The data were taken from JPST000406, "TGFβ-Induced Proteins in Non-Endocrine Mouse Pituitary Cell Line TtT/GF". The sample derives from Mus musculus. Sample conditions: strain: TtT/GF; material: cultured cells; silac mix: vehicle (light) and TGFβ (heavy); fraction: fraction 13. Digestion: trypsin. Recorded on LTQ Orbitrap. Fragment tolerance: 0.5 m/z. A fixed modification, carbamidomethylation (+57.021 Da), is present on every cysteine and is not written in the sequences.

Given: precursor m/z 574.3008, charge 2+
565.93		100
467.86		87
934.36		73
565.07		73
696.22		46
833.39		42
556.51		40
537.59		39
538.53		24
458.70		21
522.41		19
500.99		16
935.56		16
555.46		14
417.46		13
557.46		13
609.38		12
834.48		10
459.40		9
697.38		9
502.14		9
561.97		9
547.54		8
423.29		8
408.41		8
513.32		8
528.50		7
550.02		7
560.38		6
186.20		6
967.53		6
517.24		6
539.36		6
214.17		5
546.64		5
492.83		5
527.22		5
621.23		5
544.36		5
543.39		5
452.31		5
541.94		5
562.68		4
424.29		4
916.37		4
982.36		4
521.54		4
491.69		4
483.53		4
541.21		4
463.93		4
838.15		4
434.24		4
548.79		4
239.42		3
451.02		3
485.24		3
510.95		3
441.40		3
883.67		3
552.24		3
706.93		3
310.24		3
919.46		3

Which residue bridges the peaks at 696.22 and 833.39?
Spacing 137.17 -> histidine (H), residue mass 137.06.

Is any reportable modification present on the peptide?
Yes, list a heavy SILAC label on R9.

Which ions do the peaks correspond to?
| m/z | ion |
|---|---|
| 186.20 | a2 |
| 214.17 | b2 |
| 310.24 | y2 |
| 417.46 | y6^2 |
| 423.29 | y3 |
| 434.24 | b4-18 |
| 452.31 | b4 |
| 458.70 | y7-18^2 |
| 467.86 | y7^2 |
| 565.07 | p-18^2 |
| 609.38 | y4 |
| 696.22 | y5 |
| 697.38 | y5 iso1 |
| 833.39 | y6 |
| 834.48 | y6 iso1 |
| 916.37 | y7-18 |
| 934.36 | y7 |
| 935.56 | y7 iso1 |
| 967.53 | b8 |

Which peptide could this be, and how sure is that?
* NVTHSWIER[Label:13C(6)] (0.99)